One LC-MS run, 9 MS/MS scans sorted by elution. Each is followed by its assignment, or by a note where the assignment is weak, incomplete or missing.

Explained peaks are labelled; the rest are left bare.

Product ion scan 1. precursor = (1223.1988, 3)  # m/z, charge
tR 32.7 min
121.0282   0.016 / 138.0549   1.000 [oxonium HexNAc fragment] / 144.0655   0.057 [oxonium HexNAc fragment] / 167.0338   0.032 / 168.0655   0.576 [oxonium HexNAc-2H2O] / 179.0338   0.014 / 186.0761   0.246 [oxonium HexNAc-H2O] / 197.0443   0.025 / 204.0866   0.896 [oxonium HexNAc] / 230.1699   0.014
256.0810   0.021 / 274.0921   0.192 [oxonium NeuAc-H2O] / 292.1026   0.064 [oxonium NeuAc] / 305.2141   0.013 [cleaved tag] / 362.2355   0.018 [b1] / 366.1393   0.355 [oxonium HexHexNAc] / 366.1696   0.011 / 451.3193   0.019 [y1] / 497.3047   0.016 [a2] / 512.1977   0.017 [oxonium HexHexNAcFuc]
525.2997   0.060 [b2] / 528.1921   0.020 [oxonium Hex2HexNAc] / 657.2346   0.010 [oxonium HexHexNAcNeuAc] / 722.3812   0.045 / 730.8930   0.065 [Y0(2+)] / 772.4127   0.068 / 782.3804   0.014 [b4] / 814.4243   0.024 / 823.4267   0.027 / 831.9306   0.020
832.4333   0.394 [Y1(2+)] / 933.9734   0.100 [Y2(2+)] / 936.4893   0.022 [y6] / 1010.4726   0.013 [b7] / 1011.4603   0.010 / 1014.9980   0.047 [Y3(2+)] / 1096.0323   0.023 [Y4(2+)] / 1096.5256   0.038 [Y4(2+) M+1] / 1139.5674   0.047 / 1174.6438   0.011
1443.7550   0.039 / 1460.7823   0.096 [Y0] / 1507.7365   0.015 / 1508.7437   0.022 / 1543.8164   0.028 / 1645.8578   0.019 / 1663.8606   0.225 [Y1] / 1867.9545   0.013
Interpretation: (tmtpro)-GYPC(cam)GGNK(tmtpro) plus an N-glycan near 2206 Da; its composition is open, taking the precursor as the M+1 isotope peak - high
Measured neutral mass: 3666.575 Da

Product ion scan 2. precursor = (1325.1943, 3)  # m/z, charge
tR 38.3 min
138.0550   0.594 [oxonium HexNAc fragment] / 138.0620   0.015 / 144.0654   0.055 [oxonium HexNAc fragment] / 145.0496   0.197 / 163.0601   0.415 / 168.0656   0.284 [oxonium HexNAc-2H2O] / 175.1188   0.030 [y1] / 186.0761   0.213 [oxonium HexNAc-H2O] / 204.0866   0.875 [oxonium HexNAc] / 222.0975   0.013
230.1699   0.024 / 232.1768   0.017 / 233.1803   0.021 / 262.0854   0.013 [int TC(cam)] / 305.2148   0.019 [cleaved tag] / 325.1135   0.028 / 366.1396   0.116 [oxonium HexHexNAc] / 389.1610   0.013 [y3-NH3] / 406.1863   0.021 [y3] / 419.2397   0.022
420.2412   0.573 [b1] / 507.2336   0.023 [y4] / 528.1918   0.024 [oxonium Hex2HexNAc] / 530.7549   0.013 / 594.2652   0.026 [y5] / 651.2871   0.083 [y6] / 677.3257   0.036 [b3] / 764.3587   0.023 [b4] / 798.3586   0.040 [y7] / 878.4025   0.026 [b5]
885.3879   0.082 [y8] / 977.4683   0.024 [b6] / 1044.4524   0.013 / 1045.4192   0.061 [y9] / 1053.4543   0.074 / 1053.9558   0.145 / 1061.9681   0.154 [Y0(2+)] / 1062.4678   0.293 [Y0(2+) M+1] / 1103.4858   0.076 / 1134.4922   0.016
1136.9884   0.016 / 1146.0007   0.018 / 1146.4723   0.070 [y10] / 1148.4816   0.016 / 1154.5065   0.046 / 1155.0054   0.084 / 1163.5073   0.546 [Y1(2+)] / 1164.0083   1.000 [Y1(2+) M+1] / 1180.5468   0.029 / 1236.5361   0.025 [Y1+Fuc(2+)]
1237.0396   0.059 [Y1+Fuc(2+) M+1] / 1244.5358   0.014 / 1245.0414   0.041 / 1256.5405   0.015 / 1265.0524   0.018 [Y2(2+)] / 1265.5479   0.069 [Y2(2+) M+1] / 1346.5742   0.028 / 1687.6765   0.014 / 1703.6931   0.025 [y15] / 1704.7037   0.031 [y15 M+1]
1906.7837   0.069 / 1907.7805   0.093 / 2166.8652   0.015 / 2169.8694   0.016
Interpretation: (tmtpro)-DPC(cam)SN(HexNAc2Hex8Fuc1)VTC(cam)SFGSTC(cam)AR with an M+2 precursor - high
Molecular formula: C148[13C]7H252N26[15N]2O85S3; Backbone bonds with an ion: 13 of 15; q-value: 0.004; Protein's organism: Homo sapiens; Measured neutral mass: 3972.561 Da (M+2 peak)

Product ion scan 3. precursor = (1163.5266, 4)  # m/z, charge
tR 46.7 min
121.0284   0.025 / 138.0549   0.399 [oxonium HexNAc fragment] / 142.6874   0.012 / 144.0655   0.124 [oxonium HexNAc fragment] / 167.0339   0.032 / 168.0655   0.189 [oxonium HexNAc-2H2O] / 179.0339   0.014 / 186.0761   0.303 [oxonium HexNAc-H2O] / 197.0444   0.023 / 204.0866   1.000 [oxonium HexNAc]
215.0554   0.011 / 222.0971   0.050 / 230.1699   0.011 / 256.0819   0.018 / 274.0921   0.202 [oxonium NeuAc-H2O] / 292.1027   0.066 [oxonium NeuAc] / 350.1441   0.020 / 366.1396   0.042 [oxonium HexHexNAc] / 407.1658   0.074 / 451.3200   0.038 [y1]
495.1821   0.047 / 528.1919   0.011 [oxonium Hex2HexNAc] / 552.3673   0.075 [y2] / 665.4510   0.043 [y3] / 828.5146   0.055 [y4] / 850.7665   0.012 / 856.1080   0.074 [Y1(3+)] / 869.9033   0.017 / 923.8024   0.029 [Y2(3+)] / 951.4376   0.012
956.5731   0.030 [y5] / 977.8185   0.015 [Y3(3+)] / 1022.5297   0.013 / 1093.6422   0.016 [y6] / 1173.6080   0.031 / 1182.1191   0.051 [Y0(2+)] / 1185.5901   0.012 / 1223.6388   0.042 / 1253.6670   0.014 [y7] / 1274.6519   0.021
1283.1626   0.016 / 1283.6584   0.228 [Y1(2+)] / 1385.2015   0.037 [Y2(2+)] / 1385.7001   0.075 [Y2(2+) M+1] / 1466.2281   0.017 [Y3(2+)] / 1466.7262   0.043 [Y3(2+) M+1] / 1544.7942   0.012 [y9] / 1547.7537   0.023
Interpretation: (tmtpro)-GNITEYQC(cam)HQYITK(tmtpro), glycosylated (about 2288 Da of glycan, composition uncertain) - high
Measured neutral mass: 4650.077 Da

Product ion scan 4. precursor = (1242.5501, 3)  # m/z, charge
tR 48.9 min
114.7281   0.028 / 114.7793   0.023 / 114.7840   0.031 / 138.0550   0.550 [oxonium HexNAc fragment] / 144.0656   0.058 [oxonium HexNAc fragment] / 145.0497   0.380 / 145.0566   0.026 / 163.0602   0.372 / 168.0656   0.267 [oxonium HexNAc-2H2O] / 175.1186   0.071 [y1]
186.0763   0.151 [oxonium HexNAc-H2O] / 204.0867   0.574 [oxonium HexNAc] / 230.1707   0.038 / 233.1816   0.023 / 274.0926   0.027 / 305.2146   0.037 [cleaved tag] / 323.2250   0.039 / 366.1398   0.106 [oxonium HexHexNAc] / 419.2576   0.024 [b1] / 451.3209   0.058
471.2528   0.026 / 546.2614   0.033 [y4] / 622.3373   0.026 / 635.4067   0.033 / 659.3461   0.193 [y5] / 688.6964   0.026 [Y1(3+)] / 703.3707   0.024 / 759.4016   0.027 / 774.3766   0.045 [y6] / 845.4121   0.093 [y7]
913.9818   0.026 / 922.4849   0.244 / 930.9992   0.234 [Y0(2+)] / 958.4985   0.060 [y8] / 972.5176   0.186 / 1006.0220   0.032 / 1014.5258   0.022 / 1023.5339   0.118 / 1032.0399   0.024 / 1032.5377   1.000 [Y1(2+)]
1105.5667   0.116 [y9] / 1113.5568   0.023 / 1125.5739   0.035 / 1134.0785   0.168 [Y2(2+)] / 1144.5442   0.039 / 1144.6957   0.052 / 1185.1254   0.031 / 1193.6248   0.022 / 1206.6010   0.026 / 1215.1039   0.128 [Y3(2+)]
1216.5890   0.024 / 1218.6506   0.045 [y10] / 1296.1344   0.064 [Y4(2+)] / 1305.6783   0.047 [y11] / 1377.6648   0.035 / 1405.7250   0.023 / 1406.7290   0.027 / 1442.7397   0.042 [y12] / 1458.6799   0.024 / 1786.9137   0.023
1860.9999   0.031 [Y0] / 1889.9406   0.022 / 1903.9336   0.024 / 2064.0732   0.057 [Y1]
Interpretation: (tmtpro)-NHSIFLADINQER with an N-glycan of about 1865 Da, composition not settled - high
Measured neutral mass: 3724.628 Da

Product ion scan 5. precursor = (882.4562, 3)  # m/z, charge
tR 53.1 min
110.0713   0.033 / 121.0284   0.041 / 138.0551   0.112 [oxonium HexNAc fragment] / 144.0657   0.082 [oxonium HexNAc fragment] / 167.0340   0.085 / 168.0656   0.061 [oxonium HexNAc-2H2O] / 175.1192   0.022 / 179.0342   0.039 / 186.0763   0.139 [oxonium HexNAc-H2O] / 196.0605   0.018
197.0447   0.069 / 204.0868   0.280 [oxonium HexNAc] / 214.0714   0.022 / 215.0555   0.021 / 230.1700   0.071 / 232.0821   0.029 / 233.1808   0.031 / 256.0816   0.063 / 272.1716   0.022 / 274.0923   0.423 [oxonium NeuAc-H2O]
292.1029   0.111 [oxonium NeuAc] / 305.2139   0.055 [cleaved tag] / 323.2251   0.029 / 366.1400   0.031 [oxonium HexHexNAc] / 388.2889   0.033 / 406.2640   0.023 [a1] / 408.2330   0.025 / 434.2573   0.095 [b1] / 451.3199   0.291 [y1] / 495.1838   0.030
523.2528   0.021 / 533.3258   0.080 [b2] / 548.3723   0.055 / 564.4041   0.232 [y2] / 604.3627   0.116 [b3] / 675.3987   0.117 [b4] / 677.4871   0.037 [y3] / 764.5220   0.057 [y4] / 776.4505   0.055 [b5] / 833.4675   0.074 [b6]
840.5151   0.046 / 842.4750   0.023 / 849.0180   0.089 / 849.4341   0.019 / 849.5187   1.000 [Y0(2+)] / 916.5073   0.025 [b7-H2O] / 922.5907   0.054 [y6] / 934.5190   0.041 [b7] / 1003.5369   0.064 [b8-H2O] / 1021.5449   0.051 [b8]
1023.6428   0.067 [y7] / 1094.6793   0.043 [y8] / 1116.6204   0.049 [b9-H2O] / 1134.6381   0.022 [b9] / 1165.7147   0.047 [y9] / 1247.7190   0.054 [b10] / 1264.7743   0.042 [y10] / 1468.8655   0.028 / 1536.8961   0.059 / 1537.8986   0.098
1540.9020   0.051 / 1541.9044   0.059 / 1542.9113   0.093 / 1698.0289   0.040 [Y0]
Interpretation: (tmtpro)-EVAATGTSILK(tmtpro) and O-linked sugar of composition HexNAc1Hex1NeuAc2 (+947.323 Da), position not fixed by the fragments - high
Measured neutral mass: 2644.347 Da

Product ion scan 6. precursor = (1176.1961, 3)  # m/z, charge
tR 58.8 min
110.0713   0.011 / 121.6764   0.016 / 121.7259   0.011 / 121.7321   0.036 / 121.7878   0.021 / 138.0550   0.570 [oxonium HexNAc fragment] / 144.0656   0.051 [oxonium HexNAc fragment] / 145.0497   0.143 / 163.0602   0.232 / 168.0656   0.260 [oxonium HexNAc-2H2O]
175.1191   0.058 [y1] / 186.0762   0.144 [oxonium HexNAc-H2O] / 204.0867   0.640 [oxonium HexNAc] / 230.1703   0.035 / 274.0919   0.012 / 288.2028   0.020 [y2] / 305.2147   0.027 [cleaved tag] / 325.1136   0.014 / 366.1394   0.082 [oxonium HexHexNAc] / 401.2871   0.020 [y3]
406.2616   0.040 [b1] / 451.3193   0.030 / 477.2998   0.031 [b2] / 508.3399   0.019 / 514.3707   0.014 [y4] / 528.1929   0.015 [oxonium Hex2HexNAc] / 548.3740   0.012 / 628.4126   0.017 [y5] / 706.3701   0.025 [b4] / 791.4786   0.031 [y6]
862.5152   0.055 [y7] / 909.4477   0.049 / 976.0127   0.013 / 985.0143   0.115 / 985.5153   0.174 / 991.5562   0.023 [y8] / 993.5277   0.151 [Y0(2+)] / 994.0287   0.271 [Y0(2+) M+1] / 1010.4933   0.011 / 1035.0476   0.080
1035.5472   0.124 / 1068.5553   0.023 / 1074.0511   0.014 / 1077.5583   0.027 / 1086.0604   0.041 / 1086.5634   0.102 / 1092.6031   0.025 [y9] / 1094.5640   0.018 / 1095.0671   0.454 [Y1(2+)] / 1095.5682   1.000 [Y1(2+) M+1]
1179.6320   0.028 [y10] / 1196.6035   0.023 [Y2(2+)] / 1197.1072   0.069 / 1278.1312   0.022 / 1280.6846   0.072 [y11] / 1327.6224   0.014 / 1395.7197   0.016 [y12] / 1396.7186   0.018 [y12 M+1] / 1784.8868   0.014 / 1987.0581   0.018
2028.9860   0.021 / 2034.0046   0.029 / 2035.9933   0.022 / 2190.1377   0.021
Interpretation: (tmtpro)-TAN(HexNAc2Hex7)DTSTEAYNLLLR - high
Molecular formula: C137[13C]7H237N23[15N]2O75; Mass error: -0.3 ppm; Backbone bonds with an ion: 14 of 14; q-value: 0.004; Protein's organism: Homo sapiens; Measured neutral mass: 3525.566 Da

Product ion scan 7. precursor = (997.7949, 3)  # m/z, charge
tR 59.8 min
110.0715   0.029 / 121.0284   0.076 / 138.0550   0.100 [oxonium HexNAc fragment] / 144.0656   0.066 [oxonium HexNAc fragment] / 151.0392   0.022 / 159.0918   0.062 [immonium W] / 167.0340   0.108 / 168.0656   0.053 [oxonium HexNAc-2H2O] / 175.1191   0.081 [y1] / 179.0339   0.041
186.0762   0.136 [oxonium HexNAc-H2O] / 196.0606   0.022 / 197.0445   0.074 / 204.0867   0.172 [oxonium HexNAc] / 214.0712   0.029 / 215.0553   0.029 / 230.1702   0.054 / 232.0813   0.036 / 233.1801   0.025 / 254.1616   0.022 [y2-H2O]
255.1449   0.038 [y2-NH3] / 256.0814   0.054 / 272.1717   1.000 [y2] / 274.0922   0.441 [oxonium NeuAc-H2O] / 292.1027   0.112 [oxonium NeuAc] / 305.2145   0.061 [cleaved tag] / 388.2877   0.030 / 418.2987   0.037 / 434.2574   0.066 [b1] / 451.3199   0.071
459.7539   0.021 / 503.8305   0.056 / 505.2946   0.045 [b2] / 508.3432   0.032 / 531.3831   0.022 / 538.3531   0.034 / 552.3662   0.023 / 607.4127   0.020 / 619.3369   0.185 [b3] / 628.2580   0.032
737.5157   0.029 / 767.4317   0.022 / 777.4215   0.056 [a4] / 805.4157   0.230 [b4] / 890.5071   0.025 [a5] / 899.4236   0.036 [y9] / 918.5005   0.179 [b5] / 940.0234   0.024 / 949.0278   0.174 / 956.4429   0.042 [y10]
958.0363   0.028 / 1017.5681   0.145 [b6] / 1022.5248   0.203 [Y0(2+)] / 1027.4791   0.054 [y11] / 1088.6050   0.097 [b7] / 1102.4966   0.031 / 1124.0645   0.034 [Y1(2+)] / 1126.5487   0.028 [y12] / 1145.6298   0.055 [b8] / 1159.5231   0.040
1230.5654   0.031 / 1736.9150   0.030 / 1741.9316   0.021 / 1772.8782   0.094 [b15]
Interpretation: (tmtpro)-EANWLVAGPGAET(O-HexNAc1Hex1NeuAc2)GDPR - high
Molecular formula: C119[13C]7H196N26[15N]2O55; Mass error: +1.7 ppm; Backbone bonds with an ion: 10 of 16; Protein's organism: Homo sapiens; Measured neutral mass: 2990.363 Da

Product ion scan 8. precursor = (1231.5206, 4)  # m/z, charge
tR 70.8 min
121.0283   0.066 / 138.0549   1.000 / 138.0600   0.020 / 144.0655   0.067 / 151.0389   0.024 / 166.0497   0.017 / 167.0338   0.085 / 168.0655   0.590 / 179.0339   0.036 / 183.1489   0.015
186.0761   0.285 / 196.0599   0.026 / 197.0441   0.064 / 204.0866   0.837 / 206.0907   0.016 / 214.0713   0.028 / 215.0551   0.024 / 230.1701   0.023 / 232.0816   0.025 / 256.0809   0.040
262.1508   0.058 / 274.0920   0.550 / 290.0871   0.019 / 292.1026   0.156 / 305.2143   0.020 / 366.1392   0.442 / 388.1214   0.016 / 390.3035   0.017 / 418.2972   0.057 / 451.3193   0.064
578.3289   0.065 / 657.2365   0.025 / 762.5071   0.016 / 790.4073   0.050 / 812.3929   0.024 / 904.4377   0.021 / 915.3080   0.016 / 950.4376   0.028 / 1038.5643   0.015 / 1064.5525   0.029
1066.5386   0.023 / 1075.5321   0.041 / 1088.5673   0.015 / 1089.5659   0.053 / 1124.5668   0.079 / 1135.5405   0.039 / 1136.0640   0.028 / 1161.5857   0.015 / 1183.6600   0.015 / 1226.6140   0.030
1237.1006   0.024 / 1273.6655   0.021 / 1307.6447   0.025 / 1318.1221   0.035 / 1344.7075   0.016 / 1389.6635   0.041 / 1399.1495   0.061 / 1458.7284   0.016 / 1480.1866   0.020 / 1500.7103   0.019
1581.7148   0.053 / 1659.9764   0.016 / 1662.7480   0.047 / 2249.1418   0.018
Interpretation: none found
Measured neutral mass: 4922.053 Da

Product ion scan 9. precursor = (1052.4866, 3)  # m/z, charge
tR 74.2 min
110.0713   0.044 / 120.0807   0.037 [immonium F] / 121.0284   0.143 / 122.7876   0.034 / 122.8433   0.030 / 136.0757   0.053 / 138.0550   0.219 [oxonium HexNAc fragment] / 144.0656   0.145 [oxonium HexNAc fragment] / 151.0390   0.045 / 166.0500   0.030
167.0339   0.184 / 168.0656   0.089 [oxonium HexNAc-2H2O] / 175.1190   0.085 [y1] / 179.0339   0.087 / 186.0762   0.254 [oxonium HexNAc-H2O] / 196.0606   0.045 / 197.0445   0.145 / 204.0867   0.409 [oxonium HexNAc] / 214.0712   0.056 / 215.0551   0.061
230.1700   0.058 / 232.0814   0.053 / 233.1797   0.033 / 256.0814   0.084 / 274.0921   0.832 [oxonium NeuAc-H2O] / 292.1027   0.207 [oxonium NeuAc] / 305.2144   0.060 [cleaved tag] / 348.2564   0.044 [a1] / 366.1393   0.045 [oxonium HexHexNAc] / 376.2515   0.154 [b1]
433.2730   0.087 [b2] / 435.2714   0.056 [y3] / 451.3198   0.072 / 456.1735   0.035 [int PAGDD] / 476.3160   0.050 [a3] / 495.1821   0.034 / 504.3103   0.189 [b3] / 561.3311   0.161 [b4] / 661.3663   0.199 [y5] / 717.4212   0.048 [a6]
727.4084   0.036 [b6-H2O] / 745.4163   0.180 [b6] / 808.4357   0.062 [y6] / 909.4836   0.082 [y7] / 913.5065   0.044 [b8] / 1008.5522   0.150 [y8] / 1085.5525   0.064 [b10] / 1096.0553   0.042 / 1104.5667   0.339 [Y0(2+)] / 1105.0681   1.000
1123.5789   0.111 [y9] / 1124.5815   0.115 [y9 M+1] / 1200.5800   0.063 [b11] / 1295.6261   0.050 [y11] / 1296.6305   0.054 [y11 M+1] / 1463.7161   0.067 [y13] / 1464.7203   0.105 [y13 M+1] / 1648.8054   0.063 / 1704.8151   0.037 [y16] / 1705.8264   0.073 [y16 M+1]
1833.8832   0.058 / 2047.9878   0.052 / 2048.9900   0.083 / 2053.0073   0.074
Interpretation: (tmtpro)-AGAGPSPAGDDVTFPEFLR and O-linked sugar of composition HexNAc1Hex1NeuAc2 (+947.323 Da), position not fixed by the fragments - high
Measured neutral mass: 3154.438 Da

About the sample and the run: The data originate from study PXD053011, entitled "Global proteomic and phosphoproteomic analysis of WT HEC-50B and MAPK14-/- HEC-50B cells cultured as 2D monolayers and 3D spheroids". The biological source of the sample is Homo sapiens. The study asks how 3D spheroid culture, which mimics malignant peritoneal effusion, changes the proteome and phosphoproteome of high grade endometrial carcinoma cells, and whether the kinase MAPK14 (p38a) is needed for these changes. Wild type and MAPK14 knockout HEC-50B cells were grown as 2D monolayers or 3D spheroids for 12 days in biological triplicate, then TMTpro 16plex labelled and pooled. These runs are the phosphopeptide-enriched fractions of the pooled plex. Experimental condition: strain: HEC-50B; material: cells; time: 12 days culture; extract: phosphopeptides (Fe-NTA enrichment); mixed conditions: wild type and MAPK14 knockout, 2D monolayer and 3D spheroid; fraction: 2. The proteins were cleaved with trypsin. Instrument = Orbitrap Exploris 480; fragmentation = HCD.